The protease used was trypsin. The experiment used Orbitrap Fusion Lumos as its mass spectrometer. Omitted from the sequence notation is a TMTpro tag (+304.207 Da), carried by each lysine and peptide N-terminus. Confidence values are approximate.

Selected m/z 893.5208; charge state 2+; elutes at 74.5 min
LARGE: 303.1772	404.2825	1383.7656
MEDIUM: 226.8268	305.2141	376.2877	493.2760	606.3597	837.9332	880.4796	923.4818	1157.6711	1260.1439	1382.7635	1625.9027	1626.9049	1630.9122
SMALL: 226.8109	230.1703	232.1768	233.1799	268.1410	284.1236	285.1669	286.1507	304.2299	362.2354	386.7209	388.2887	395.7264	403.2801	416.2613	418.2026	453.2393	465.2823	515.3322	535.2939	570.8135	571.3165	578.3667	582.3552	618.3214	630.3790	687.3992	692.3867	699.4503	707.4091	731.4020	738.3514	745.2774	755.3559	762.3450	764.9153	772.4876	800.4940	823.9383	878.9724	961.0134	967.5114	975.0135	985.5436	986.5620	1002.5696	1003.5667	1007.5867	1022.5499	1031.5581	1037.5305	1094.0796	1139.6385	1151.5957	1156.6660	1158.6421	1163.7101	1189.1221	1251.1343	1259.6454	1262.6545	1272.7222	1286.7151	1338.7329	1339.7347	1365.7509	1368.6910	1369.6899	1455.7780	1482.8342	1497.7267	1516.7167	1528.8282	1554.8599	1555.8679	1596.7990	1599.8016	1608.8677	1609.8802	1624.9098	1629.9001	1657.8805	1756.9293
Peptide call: VPEGIGETAIVQIR
ID confidence: moderate
Runners-up: VPEGIGETAIVIQR [very weak]
The order of two neighbouring residues is in doubt.
Assigned peaks, assuming the first: 404.28 is b1, 1382.76 is y13, 376.29 is a1, 305.21 is cleaved tag, 1156.67 is y11, 986.56 is b7, 800.49 is b5, 630.38 is b3, 284.12 is int. PEG, 1365.75 is y13-17, 465.28 is y8(2+), 699.45 is y6, 687.40 is b4, 1139.64 is y11-17, 1158.64 is b9, 515.33 is y4, 416.26 is y3, 772.49 is a5
Probable second peptide in the scan: GMLTTDVESYDKLSLDQR (3+, m/z 893.81): 303.18 is y2, 418.20 is y3, 493.28 is b2, 606.36 is b3, 618.32 is y5, 707.41 is b4, 731.40 is y6, 923.48 is b6, 1022.55 is b7, 1151.60 is b8, 1163.71 is y7, 1516.72 is b11, 1528.83 is y10, 1657.88 is y11